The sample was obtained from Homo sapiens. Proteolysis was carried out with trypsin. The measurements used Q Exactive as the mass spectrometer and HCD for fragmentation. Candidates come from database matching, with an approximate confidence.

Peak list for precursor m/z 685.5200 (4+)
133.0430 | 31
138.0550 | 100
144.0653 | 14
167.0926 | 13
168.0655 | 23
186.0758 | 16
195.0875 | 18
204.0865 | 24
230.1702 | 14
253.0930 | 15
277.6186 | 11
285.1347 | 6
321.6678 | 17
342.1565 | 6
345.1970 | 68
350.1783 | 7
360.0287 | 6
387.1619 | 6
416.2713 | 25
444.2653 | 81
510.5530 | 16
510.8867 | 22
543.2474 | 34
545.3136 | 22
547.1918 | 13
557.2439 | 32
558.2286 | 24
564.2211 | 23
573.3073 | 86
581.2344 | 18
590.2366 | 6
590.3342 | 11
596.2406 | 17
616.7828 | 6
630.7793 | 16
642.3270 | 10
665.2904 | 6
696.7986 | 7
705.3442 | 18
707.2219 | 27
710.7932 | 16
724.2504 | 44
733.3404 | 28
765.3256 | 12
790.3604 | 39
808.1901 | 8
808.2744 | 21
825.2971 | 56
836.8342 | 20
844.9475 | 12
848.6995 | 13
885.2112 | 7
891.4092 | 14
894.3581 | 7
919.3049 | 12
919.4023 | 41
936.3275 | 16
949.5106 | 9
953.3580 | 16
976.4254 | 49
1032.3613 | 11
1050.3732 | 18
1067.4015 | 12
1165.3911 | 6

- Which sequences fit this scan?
  * (tmt)-DVEC(cam)GEGHFC(cam)HDNQTC(cam)C(cam)RDN (confident, 99%)

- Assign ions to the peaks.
  133.0430: imm(C(cam))
167.0926: GH-28 internal
195.0875: GH internal
230.1702: tag ion
253.0930: HD internal
285.1347: HF internal
342.1565: GHF internal
345.1970: b1
387.1619: y3-17
416.2713: a2
444.2653: b2
545.3136: a3
547.1918: y4-17
557.2439: b8^2
558.2286: b12^3
564.2211: y4
573.3073: b3
596.2406: b13^3
630.7793: b9^2
705.3442: a4
707.2219: y5-17
710.7932: b10^2
724.2504: y5
733.3404: b4
790.3604: b5
808.2744: y6-17
825.2971: y6
836.8342: b12^2
891.4092: a6
919.4023: b6
936.3275: y7-17
953.3580: y7
976.4254: b7
1050.3732: y8-17
1067.4015: y8
1165.3911: y9-17

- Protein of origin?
  Progranulin (GRN, P28799), residues 518 to 537.

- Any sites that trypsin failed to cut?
  1: after R18.